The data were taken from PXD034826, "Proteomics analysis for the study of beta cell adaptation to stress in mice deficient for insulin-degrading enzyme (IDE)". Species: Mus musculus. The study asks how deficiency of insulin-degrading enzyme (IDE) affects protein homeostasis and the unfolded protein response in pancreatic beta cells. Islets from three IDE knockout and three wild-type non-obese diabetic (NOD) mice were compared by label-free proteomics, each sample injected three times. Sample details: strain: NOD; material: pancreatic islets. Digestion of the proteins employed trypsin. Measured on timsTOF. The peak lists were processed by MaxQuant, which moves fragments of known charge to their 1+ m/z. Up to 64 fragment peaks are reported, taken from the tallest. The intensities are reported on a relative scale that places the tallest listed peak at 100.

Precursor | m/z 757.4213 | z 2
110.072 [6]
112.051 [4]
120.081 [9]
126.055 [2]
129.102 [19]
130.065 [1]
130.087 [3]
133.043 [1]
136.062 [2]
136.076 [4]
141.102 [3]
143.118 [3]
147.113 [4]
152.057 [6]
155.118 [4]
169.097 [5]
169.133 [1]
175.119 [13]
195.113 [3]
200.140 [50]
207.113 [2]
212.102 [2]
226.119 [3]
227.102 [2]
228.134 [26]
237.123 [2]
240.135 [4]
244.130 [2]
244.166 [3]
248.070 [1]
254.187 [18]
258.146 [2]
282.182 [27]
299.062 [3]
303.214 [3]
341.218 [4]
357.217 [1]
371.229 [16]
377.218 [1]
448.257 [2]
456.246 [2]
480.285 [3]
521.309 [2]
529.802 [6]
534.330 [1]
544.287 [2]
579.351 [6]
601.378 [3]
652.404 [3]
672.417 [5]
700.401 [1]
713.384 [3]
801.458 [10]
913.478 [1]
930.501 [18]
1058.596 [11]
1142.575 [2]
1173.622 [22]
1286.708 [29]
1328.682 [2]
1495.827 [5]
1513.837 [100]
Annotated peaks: 175.12 y1 +R, 303.21 y2 +K, 601.38 y5 +NAI, 672.42 y6 +A, 801.46 y7 +E, 930.50 y8 +E, 1058.60 y9 +K, 529.80 y9^2+, 1173.62 y10 +D, 1286.71 y11 +L, 700.40 y12^2+ +I, 228.13 b2 +[+57.0215]-GI, 341.22 b3 +L, 456.25 b4 +D, 713.38 b6 +KE, 200.14 a2, 1513.84 precursor, 240.14 internal KE-H2O, 244.13 internal DK, 258.15 internal KE, 357.22 internal LDK
Best match: [+57.0215]-GILDKEEANAIKR
Chance of being right: 0.85
Other possibilities: none found
Modifications: carbamidomethylation on the N-terminus; Formula: C64H112N20O22; Monoisotopic mass: 1512.8260 Da; Matched intensity: 63%; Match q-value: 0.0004; Source protein: Secretogranin-3 (Scg3, P47867); Protein positions: 454-466; Taxon: Mus musculus; Measured neutral mass: 1512.828 Da; Residues whose order the peaks leave open: N9-I11